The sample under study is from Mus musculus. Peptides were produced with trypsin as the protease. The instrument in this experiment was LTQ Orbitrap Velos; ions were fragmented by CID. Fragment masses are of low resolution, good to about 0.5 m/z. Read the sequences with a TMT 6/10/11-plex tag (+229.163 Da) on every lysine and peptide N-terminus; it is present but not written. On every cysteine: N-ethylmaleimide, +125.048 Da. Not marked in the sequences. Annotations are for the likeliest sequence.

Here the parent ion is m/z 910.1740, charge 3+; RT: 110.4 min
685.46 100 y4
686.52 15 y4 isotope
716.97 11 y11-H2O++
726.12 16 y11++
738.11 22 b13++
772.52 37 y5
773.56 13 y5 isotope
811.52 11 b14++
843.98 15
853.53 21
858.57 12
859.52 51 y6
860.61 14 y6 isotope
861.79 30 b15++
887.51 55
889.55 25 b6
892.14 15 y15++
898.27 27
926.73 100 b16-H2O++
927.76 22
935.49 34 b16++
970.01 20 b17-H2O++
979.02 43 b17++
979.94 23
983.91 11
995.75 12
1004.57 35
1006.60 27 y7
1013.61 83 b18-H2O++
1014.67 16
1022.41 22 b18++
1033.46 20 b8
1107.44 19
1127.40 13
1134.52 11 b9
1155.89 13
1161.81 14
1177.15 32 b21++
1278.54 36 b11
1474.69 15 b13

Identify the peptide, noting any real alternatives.
VQMTSLGSTGSPVFTFSSPIVK
Confidence in the match: 99%

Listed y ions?
y4, y5, y6, y7, y11 and y15.

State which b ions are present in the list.
b6, b8, b9, b11, b13, b14, b15, b16, b17, b18 and b21.

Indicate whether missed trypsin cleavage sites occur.
No, none.

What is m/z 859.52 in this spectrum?
What appears at m/z 859.52 is y6, namely the last 6 residues (SSPIVK), charge 1+.